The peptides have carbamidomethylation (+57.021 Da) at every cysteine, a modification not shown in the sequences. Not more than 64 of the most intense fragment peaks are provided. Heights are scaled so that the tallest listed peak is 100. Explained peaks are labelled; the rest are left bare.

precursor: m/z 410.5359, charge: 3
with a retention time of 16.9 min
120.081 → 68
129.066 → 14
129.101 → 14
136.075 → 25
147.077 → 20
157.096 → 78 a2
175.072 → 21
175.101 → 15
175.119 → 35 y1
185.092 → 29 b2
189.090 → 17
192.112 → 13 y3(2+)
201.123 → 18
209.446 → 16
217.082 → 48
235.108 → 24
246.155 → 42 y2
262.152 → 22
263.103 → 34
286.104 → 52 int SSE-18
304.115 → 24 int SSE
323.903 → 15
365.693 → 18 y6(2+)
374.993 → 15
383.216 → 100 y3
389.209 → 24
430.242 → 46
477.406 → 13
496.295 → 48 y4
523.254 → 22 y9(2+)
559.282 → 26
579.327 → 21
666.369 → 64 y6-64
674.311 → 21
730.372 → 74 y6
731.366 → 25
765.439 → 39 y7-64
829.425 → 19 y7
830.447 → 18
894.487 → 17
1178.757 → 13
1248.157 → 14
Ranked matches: {"PSSEVSM(+15.99)IHAR": 0.99}
Modifications: oxidation on M7 | Theoretical neutral mass: 1228.5870 Da | Mass error: -0.9 ppm | Matched intensity: 51% | Bonds covered: 7 of 10 | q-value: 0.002 | Protein match: Osmotically-inducible putative lipoprotein OsmE (osmE, P0ADB2) | Position in protein: 55-65 | Protein's organism: Escherichia coli | Stretches of unproven order: P1-S2, S3-E4, S6-M7

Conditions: Species listed for the study: Escherichia coli and Saccharomyces cerevisiae. The digest was prepared with trypsin. Fragment spectra were generated by HCD and measured on Orbitrap Exploris 480.